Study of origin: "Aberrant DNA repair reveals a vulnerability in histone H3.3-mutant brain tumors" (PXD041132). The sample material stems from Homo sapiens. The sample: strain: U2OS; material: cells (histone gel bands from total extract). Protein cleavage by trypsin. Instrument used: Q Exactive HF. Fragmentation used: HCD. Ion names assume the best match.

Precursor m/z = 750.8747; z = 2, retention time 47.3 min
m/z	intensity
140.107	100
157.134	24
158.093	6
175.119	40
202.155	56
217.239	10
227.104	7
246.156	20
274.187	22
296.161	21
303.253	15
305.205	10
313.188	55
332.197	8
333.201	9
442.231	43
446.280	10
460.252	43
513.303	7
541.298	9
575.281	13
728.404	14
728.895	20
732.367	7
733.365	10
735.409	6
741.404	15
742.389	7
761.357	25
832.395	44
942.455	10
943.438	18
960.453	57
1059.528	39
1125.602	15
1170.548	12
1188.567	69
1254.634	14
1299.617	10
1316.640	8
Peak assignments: 175.119 y1 +R | 274.187 y2 +V | 460.252 y4 +GE | 575.281 y5 +D | 761.357 y6 +W | 832.395 y7 +A | 960.453 y8 +Q | 1059.528 y9 +V | 1188.567 y10 +E | 313.188 b2 +K(prop)Q | 442.231 b3 +E | 541.298 b4 +V | 158.093 y1-17 | 943.438 y8-17 | 1170.548 y10-18 | 296.161 b2-17 | 157.134 a1 | 513.303 a4
Candidate peptides: {"K(prop)QEVQAWDGEVR": "90%"}
Molecular formula: C65H101N19O22
Precursor error: -1.3 ppm
Share of listed intensity explained: 59%
Bonds covered: 9 of 11
Source protein: Ubiquitin carboxyl-terminal hydrolase 5 (USP5, P45974)
Position in protein: 163-174
Order taken from the database: K1-Q2, G9-E10